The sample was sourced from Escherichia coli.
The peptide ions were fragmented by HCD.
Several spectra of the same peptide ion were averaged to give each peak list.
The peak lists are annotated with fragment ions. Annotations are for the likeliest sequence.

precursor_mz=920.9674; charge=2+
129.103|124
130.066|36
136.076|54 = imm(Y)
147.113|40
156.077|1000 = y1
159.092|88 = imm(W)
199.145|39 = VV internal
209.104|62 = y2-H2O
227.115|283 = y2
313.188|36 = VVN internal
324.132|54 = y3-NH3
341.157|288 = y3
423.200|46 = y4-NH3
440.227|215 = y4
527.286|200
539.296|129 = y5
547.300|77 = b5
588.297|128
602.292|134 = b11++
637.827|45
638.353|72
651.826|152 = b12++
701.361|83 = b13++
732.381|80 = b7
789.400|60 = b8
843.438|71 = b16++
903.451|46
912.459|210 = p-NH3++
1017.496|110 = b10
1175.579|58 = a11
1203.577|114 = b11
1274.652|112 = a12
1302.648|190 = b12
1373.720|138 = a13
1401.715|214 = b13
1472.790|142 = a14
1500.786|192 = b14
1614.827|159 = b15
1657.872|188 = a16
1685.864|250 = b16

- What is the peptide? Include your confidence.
  GRYAVGQGPMWVVVNAH (prob. 99%)